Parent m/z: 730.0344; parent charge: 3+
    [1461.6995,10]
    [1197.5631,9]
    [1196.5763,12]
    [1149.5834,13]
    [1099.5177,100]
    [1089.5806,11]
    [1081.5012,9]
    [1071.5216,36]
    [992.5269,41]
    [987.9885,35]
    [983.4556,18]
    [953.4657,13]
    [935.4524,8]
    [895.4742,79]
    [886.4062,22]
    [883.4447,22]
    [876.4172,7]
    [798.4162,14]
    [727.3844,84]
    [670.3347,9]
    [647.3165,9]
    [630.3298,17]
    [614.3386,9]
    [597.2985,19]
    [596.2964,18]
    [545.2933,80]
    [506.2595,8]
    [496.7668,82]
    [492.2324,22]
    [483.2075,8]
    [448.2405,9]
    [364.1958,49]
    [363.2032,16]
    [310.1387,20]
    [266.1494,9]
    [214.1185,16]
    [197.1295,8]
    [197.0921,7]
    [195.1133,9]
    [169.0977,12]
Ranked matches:
- VNPFRPGDSEPPPAPGAQRAQ | highly likely
Modified residues: none; Monoisotopic mass: 2187.0821 Da; Mass error: -0.3 ppm; Explained intensity: 80%; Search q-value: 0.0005; Protein: Zyxin (ZYX, Q15942)
Fragment assignments: 1099.5177 -> b10, 727.3844 -> y7, 496.7668 -> y10(2+), 545.2933 -> y11(2+), 895.4742 -> y9, 364.1958 -> y7(2+), 992.5269 -> y10, 1071.5216 -> a10, 987.9885 -> y19(2+), 883.4447 -> b8, 630.3298 -> y6, 214.1185 -> b2, 363.2032 -> PPPA internal, 798.4162 -> y8, 1196.5763 -> b11, 169.0977 -> PA internal, 1089.5806 -> y11, 1461.6995 -> b14, 195.1133 -> PP internal, 448.2405 -> y9(2+), 670.3347 -> PFRPGD internal, 614.3386 -> b5, 1081.5012 -> b10-H2O, 647.3165 -> b12(2+), 266.1494 -> PPA internal, 197.0921 -> b2-NH3

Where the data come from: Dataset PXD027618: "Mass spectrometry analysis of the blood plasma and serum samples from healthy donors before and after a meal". Organism of origin: Homo sapiens. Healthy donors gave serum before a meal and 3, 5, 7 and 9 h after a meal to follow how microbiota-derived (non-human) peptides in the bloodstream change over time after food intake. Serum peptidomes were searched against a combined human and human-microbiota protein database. The analysis was done without digesting the sample with a protease. Spectra were acquired on Q Exactive HF.